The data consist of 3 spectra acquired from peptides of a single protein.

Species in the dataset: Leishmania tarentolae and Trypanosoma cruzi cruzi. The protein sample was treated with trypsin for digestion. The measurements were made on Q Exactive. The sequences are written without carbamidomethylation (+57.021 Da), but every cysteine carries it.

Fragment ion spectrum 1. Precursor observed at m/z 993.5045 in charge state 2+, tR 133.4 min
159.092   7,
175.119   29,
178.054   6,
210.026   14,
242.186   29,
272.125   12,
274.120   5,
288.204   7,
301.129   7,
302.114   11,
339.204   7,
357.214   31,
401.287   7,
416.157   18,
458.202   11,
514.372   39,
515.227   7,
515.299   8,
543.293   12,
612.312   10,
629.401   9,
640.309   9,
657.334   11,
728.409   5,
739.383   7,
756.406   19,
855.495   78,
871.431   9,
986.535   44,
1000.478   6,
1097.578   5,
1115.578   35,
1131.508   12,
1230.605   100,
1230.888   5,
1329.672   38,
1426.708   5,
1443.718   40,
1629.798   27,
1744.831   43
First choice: LKDWNVDEMPEDLLLR (99%)
Fragment assignments:
- y10, 1230.605
- y7, 855.495
- y8, 986.535
- y14, 1744.831
- y12, 1443.718
- y4, 514.372
- y11, 1329.672
- y9, 1115.578
- b3, 357.214
- b2, 242.186
- y1, 175.119
- y13, 1629.798
- b6, 756.406
- int DWN, 416.157
- b9, 1131.508
- b4, 543.293
- b5, 657.334
- int DW, 302.114
- b7, 871.431
- y5, 629.401
- b5-NH3, 640.309
- a4, 515.299
- y2, 288.204
- y3, 401.287
- imm(W), 159.092
- int DWNV, 515.227
- b6-NH3, 739.383
- int WN, 301.129
- b3-H2O, 339.204
- b8, 1000.478
- y9-H2O, 1097.578
- int DW-CO, 274.120
- a6, 728.409

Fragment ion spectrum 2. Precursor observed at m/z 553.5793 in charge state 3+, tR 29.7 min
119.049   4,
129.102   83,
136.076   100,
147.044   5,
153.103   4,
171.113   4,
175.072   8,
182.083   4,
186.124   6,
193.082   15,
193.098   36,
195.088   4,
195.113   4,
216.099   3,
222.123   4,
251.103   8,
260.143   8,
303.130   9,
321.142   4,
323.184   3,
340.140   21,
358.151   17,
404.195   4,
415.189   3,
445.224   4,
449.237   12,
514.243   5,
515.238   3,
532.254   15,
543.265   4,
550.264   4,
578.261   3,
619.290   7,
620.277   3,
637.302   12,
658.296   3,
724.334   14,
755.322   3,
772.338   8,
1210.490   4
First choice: GYHGKNDYSGMKQSS (99%)
Fragment assignments:
- imm(Y), 136.076
- a2, 193.098
- b3-H2O, 340.140
- b3, 358.151
- y2, 193.082
- y7, 724.334
- y4, 449.237
- y6, 637.302
- y3-H2O, 303.130
- int YS, 251.103
- y2-H2O, 175.072
- b7, 772.338
- int MK, 260.143
- y6-H2O, 619.290
- int GK, 186.124
- int HG, 195.088
- y3, 321.142
- int GMKQ, 445.224
- b11, 1210.490
- b5, 543.265
- int SGMK, 404.195
- b7-NH3, 755.322
- y6-NH3, 620.277
- int HGK, 323.184
- int QS, 216.099

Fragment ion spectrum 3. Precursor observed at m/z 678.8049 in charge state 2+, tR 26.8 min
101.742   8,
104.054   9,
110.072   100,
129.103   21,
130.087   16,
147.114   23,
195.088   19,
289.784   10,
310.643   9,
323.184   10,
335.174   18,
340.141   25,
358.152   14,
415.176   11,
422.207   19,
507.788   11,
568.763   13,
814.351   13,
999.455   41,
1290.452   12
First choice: GYHGKNDYSGMK (99%)
Fragment assignments:
- imm(H), 110.072
- y9, 999.455
- b3-H2O, 340.141
- y1, 147.114
- y1-H2O, 129.103
- y4, 422.207
- int HG, 195.088
- y3, 335.174
- y1-NH3, 130.087
- b3, 358.152
- y10++, 568.763
- y7, 814.351
- b4, 415.176
- int HGK, 323.184
- imm(M), 104.054

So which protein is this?
Ubiquitin-like domain-containing protein (LtaPh_2522800, A0A640KJV3, Leishmania tarentolae).

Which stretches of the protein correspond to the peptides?
LKDWNVDEMPEDLLLR (183-198), GYHGKNDYSGMK (222-233), GYHGKNDYSGMKQSS (222-236).

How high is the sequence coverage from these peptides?
31 out of 236 residues (13%).